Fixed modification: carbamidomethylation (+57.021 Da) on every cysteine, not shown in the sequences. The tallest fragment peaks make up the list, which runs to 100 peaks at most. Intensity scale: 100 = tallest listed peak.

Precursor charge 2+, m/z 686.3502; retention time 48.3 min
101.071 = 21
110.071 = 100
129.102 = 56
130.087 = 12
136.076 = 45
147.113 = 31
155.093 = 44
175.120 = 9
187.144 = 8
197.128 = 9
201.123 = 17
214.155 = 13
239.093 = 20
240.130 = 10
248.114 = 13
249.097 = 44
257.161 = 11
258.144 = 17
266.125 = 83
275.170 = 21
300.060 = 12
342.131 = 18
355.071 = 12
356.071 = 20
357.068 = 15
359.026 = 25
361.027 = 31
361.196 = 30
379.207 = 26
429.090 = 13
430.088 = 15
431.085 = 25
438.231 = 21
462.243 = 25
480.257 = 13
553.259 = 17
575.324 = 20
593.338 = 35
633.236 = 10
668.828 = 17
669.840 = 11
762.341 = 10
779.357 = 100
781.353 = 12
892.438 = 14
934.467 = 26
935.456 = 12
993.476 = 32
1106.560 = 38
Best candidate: HQITLPEDYQK [firm, 99%]
Formula: C61H94N16O20; Theoretical neutral mass: 1370.6830 Da; Cleavages seen: 8 of 10; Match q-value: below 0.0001
Fragment ions:
  110.071 H immonium
  779.357 y6
  266.125 b2
  129.102 y1-H2O
  136.076 Y immonium
  249.097 b2-NH3
  1106.560 y9
  593.338 b5
  993.476 y8
  147.113 y1
  361.196 b3-H2O
  934.467 b8
  379.207 b3
  462.243 b4-H2O
  101.071 Q immonium
  275.170 y2
  438.231 y3
  575.324 b5-H2O
  342.131 int PED
  258.144 y2-NH3
  553.259 y4
  892.438 y7
  248.114 b2-H2O
  480.257 b4
  130.087 y1-NH3
  257.161 y2-H2O
  762.341 y6-NH3

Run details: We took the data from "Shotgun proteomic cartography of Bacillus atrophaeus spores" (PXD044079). organism=Bacillus atrophaeus ATCC 9372. Conditions of this sample: strain: ATCC 9372; material: spores; extract: SDS-PAGE single band, trypsin digest. Digestion of the proteins employed trypsin. Measurements were performed with Q Exactive HF as the instrument.